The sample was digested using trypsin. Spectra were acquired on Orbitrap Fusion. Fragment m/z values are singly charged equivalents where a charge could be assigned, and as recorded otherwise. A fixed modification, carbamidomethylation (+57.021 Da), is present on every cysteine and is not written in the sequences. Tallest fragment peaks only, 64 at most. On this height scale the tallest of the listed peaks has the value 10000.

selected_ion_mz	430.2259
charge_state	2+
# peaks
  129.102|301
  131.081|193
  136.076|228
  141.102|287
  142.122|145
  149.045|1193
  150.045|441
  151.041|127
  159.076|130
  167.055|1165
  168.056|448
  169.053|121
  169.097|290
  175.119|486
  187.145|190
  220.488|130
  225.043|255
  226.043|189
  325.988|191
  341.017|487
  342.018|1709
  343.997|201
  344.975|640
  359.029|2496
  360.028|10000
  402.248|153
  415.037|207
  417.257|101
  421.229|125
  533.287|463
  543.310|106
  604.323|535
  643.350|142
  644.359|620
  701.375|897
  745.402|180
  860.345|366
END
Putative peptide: GTPAMVQR (fairly high)
Formula: C35H62N12O11S
Explained intensity: 11%
Cleavages seen: 5 of 7
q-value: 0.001
Observed mass: 858.437 Da
Peak assignments: a2 (131.08), b2 (159.08), y1 (175.12), y3 (402.25), y4 (533.29), y5 (604.32), y6 (701.38)